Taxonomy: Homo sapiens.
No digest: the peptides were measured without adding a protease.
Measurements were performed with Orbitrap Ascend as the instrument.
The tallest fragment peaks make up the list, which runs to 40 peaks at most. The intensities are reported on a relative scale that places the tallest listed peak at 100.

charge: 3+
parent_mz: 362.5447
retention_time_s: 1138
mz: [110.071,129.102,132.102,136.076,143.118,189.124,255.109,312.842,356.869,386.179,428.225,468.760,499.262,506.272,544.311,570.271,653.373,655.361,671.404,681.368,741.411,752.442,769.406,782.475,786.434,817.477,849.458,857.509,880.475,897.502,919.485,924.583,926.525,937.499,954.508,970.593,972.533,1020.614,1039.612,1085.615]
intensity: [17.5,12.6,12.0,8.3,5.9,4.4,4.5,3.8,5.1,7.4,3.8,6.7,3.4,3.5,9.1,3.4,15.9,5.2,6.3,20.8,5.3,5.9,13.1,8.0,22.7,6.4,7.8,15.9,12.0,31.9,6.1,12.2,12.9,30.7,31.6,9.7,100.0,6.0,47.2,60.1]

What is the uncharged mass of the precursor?
From (m/z − 1.00728) × 3 we get 1084.612 Da.

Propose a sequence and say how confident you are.
DRNLRNKGL
Match confidence: high
Next best: n/a

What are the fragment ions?
132.102 y1; 189.124 y2; 255.109 b2-NH3; 356.869 p-NH3³⁺; 386.179 b3; 468.760 b8-H2O²⁺; 499.262 b4; 655.361 b5; 741.411 a6; 769.406 b6; 880.475 b7-NH3; 897.502 b7; 937.499 b8-NH3; 970.593 y8; 1085.615 p

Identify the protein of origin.
Transcriptional protein SWT1 (SWT1, Q5T5J6), residues 510 to 518.

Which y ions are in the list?
y1, y2 and y8.